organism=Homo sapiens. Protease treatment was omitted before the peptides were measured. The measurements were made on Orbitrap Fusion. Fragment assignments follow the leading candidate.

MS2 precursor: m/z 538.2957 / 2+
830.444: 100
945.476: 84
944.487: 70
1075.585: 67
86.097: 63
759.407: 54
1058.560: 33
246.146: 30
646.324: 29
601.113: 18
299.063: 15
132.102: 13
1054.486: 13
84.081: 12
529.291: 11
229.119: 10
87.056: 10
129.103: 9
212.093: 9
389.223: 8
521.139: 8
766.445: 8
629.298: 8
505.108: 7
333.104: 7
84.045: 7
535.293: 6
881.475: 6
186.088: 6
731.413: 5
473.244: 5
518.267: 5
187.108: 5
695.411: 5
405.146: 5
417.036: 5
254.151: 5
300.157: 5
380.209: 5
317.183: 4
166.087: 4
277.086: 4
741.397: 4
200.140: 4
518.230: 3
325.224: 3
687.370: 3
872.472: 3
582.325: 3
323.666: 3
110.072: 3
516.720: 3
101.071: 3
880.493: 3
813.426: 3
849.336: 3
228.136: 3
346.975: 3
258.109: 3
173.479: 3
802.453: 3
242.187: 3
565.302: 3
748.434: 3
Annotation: [(132.10, "y1 +L"), (246.15, "y2 +N"), (317.18, "y3 +A"), (687.37, "y6 +EQL"), (242.19, "b2 +KL"), (389.22, "b3 +M[Oxidation]"), (518.27, "b4 +E"), (646.32, "b5 +Q"), (323.67, "b5^2"), (759.41, "b6 +L"), (380.21, "b6^2"), (830.44, "b7 +A"), (944.49, "b8 +N"), (228.14, "y2-H2O"), (229.12, "y2-NH3"), (300.16, "y3-NH3"), (325.22, "b3-CH4SO"), (582.33, "b5-CH4SO"), (629.30, "b5-NH3"), (695.41, "b6-CH4SO"), (741.40, "b6-H2O"), (766.45, "b7-CH4SO"), (813.43, "b7-NH3"), (880.49, "b8-CH4SO"), (731.41, "a6"), (802.45, "a7"), (529.29, "p-H2O^2"), (1075.59, "p"), (186.09, "internal-AN"), (258.11, "internal-EQ"), (277.09, "internal-M[Oxidation]E"), (405.15, "internal-M[Oxidation]EQ"), (518.23, "internal-LM[Oxidation]EQ"), (84.05, "immonium E-H2O"), (84.08, "immonium K-NH3"), (86.10, "immonium L/I"), (87.06, "immonium N"), (101.07, "immonium Q")]
Peptide candidates:
1. KLM[Oxidation]EQLANL (confidence 60%)
2. KLM[Oxidation]EQLANI (confidence 40%)
Neutral mass: 1074.577 Da